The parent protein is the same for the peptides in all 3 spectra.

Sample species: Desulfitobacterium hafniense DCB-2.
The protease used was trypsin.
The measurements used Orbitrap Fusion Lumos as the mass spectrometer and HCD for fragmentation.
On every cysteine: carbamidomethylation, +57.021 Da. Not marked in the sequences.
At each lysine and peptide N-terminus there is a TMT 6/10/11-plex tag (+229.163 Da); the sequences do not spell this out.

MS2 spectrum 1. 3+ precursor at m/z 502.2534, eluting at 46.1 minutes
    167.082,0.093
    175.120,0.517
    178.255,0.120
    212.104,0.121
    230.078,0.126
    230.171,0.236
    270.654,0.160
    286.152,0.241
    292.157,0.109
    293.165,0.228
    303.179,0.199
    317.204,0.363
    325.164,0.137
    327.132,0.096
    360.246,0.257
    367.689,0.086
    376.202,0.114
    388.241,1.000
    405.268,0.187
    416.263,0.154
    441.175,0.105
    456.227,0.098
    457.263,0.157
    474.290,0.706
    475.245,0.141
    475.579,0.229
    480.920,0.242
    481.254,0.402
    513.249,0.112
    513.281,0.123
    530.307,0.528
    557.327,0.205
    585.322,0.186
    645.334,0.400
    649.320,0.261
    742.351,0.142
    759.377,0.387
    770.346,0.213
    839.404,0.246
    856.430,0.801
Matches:
1) SANM(ox)PNDNIQR | 99%
Peak labels: 175.120 y1 +R | 303.179 y2 +Q | 416.263 y3 +I | 530.307 y4 +N | 645.334 y5 +D | 759.377 y6 +N | 856.430 y7 +P | 317.204 b1 +S | 388.241 b2 +A | 649.320 b4 +NM(ox) | 286.152 y2-NH3 | 513.281 y4-NH3 | 742.351 y6-NH3 | 839.404 y7-NH3 | 585.322 b4-CH4SO | 360.246 a2 | 474.290 a3 | 480.920 precursor-CH4SO+++ | 212.104 internal-PN | 230.078 internal-ND | 327.132 internal-PND | 441.175 internal-PNDN | 230.171 tag ion | 481.254 precursor-CH4SO+++ isotope

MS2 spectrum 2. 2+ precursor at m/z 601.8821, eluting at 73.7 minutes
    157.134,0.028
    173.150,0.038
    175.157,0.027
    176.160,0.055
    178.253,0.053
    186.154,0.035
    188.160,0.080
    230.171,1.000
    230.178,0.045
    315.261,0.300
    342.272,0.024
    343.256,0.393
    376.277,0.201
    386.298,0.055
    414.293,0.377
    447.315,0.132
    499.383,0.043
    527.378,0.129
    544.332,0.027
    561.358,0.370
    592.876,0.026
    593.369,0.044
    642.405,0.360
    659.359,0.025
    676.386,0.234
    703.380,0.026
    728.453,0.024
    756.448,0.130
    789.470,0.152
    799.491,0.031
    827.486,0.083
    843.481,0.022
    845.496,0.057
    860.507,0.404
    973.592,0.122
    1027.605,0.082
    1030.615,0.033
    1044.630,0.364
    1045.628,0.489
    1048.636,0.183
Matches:
1) IAIDNAK | 99%
Peak labels: 376.277 y1 +K | 447.315 y2 +A | 561.358 y3 +N | 676.386 y4 +D | 789.470 y5 +I | 860.507 y6 +A | 343.256 b1 +I | 414.293 b2 +A | 527.378 b3 +I | 642.405 b4 +D | 756.448 b5 +N | 827.486 b6 +A | 544.332 y3-NH3 | 659.359 y4-NH3 | 843.481 y6-NH3 | 315.261 a1 | 386.298 a2 | 499.383 a3 | 728.453 a5 | 799.491 a6 | 592.876 precursor-H2O++ | 593.369 precursor-NH3++ | 230.171 tag ion

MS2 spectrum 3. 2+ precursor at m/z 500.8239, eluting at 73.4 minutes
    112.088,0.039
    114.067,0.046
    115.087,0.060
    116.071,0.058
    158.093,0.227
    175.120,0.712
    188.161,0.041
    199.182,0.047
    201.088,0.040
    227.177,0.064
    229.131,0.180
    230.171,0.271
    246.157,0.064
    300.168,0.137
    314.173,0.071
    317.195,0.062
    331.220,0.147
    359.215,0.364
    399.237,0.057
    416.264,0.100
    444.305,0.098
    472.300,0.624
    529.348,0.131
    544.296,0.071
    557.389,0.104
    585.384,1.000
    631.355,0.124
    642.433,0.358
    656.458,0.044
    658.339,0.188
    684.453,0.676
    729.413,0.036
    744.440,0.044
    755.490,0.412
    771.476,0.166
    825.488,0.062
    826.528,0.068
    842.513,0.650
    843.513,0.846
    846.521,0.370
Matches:
1) ELIVAAR | 99%
Peak labels: 175.120 y1 +R | 246.157 y2 +A | 317.195 y3 +A | 416.264 y4 +V | 529.348 y5 +I | 642.433 y6 +L | 359.215 b1 +E | 472.300 b2 +L | 585.384 b3 +I | 684.453 b4 +V | 755.490 b5 +A | 826.528 b6 +A | 158.093 y1-NH3 | 229.131 y2-NH3 | 300.168 y3-NH3 | 399.237 y4-NH3 | 331.220 a1 | 444.305 a2 | 557.389 a3 | 656.458 a4 | 199.182 internal-LI-CO | 227.177 internal-LI | 112.088 imm R-NH3 | 230.171 tag ion

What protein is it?
Probable transcriptional regulatory protein Dhaf_3629 (Dhaf_3629, B8FQV9).

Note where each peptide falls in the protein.
ELIVAAR (31-37), IAIDNAK (51-57), SANMPNDNIQR (58-68).

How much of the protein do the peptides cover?
The sequence coverage is 25 of 252 residues, equal to 10%.